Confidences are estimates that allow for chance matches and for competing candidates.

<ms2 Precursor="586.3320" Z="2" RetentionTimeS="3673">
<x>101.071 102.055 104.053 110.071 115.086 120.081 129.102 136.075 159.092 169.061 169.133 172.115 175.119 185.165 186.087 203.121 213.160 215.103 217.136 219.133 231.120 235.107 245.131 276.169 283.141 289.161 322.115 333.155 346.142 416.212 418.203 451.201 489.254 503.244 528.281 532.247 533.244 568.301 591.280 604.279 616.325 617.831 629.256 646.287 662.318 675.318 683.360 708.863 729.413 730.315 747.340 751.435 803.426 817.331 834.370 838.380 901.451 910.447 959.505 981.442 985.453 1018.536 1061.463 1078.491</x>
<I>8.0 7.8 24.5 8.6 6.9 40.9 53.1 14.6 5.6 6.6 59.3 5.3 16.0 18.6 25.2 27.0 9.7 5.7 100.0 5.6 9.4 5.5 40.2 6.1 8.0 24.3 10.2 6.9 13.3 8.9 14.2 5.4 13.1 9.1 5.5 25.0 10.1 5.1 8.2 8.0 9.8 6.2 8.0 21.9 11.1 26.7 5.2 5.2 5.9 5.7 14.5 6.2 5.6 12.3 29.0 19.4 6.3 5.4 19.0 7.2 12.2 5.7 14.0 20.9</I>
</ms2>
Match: IVTEIISPDGK - good
PTMs: none
Theoretical neutral mass: 1170.6496 Da
Share of listed intensity explained: 15%
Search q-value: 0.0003
Residues the ladder does not order: I1-V2, T3-E4, P8-K11
What each peak is: {"102.055": "immonium E", "129.102": "y1-H2O", "185.165": "a2", "213.160": "b2", "416.212": "y4", "503.244": "y5", "616.325": "y6", "729.413": "y7", "959.505": "y9"}
Probable second peptide in the scan: IMVDFKGDKVQPFSTNNENR/4 at m/z 585.54, with y1 175.119, b2 245.131, y2 289.161, y3 418.203, y4 532.247, y5 646.287, y6 747.340, y7 834.370, y8 981.442, y9 1078.491

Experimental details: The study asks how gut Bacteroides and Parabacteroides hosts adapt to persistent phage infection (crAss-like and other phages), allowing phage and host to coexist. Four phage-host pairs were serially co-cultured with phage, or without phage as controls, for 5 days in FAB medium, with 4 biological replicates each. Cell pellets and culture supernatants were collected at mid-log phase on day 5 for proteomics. enzyme=trypsin. Spectra were acquired by HCD fragmentation; the instrument was Orbitrap Exploris 480.